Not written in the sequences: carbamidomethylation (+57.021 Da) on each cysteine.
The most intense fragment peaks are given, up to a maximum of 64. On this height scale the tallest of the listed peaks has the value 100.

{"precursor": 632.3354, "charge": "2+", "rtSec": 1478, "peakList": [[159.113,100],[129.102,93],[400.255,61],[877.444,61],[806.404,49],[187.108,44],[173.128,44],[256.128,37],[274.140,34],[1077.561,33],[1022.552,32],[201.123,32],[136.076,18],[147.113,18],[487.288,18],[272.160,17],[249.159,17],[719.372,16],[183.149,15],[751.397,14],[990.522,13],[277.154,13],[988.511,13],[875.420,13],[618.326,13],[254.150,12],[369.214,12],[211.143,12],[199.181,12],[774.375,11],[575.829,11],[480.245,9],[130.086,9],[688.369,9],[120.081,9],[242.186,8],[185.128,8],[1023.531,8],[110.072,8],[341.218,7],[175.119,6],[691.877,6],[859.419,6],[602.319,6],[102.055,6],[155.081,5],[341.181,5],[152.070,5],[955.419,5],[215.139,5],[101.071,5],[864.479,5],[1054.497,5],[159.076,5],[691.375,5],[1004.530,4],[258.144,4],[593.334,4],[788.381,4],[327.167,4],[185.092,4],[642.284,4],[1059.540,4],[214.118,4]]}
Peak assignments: {"y1 +K": 147.113, "y4 +PGV": 400.255, "y5 +S": 487.288, "y6 +M": 618.326, "y7 +T": 719.372, "y8 +S": 806.404, "y9 +A": 877.444, "y10 +L": 990.522, "y11 +S": 1077.561, "b2 +SV": 187.108, "b3 +S": 274.140, "y1-H2O": 129.102, "y1-NH3": 130.086, "y11-H2O": 1059.540, "b3-H2O": 256.128, "b4-H2O": 369.214, "a2": 159.113, "PG internal": 155.081, "AS internal": 159.076, "SL-CO internal": 173.128, "SP internal": 185.092, "LA internal": 185.128, "SL internal": 201.123, "PGV internal": 254.150, "SLA internal": 272.160, "SPGV internal": 341.181}
Best hit: SVSLASTMSPGVK
Reliability: near certain, 99%
Modifications: none
Formula: C53H94N14O19S
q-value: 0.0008
Protein match: Large ribosomal subunit protein uL1 (rplA, E6MHT0)
Residues: 211-223
Organism: Pseudoramibacter alactolyticus
Measured neutral mass: 1262.656 Da
Order not fixed by the main ion series: S1-V2, P10-V12

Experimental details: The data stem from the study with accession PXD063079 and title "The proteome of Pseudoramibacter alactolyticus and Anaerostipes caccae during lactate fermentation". The study covers Anaerostipes caccae and Pseudoramibacter alactolyticus. The sample: material: cells; time: mid-exponential phase. Digest: trypsin. Instrument: Q Exactive, HCD.